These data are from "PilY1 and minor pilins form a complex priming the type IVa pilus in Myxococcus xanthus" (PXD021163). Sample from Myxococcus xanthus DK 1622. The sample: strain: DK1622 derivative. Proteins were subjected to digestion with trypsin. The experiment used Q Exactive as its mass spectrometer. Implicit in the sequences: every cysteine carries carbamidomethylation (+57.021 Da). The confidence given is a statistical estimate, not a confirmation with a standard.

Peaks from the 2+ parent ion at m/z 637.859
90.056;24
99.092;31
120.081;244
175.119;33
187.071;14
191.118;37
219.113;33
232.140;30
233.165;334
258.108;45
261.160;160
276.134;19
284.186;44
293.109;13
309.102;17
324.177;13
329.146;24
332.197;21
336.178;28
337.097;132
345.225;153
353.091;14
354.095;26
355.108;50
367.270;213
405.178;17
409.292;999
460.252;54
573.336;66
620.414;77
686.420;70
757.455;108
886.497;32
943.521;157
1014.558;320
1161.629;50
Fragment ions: 175.119: y1, 232.140: y2, 345.225: y3, 460.252: y4, 573.336: y5, 686.420: y6, 757.455: y7, 886.497: y8, 943.521: y9, 1014.558: y10, 1161.629: y11, 261.160: b2, 332.197: b3, 233.165: a2, 187.071: GE internal, 191.118: FA-CO internal, 219.113: FA internal, 258.108: AGE internal, 276.134: FAG internal, 329.146: AGEA internal, 405.178: FAGE internal, 120.081: imm F
Top hit: IFAGEALLDIGR (confident)
Formula: C58H95N15O17; Calculated monoisotopic mass: 1273.7030 Da; Share of listed intensity explained: 55%; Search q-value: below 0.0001; Protein match: Uncharacterized protein (MXAN_6751, Q1CXK5); Measured neutral mass: 1273.703 Da